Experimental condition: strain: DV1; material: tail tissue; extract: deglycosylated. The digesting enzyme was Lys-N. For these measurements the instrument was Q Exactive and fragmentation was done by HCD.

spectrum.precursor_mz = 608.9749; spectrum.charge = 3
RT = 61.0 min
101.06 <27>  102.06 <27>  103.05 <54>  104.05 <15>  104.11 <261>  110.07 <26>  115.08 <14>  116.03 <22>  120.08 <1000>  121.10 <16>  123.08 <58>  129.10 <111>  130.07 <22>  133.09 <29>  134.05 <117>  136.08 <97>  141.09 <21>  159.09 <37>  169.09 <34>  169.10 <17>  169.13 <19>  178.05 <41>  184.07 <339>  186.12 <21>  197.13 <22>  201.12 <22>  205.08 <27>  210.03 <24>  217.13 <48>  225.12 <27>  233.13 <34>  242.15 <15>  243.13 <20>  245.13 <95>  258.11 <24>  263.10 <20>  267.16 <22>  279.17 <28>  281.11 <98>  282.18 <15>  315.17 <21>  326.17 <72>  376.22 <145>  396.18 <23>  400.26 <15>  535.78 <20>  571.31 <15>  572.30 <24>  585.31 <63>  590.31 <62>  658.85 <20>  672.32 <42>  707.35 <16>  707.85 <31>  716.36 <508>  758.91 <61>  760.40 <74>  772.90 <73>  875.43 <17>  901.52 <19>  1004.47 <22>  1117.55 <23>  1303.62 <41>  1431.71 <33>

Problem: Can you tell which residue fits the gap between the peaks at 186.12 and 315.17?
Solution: Observed 129.05, residue mass 129.04, matched to glutamate (E).

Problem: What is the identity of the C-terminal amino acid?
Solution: Aspartate, written D.

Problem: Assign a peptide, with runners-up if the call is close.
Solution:
* KGEIEDIREVFDLFD - 99%

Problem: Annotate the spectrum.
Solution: 134.05 y1; 281.11 y2; 186.12 b2; 315.17 b3; 672.32 b6; 535.78 b9 2+; 585.31 b10 2+; 658.85 b11 2+; 1431.71 b12; 716.36 b12 2+; 772.90 b13 2+; 116.03 y1-H2O; 263.10 y2-H2O; 169.10 b2-NH3; 707.35 b12-H2O 2+; 707.85 b12-NH3 2+; 225.12 internal EI-H2O; 243.13 internal EI; 102.06 imm. E; 120.08 imm. F